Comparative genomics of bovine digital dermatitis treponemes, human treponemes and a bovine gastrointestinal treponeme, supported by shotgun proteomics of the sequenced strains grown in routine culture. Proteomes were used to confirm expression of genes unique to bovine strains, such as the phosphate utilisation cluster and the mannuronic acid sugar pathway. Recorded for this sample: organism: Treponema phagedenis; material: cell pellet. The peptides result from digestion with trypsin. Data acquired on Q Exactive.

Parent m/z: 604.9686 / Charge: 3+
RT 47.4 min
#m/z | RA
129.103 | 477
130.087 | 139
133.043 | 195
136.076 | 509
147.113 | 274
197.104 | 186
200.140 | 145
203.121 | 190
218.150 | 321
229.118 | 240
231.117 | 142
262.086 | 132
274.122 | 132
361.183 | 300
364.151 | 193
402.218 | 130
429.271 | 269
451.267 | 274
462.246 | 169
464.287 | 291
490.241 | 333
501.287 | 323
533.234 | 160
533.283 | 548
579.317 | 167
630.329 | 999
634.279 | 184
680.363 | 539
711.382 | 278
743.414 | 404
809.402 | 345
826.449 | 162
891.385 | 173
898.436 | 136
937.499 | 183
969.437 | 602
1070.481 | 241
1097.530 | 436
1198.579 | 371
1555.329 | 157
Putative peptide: KAAMVELTC[+57.0215]ETDFVAK
Chance of being right: 99%
Modified residues: carbamidomethylation on C9; Formula: C78H129N19O26S2; Monoisotopic mass: 1811.8798 Da; Protein match: Elongation factor Ts (tsf, A0A0B7GS02); Position in protein: 69-84
Peaks accounted for:
mz,ion
147.113,y1 +K
218.150,y2 +A
464.287,y4 +FV
579.317,y5 +D
680.363,y6 +T
809.402,y7 +E
969.437,y8 +C[+57.0215]
1070.481,y9 +T
200.140,b2 +KA
402.218,b4 +AM
501.287,b5 +V
630.329,b6 +E
743.414,b7 +L
129.103,y1-H2O
130.087,y1-NH3
826.449,b8-H2O
203.121,MV-CO internal
229.118,VE internal
231.117,MV internal
262.086,TC[+57.0215] internal
274.122,AAM internal
364.151,TDF internal
133.043,imm C(cam)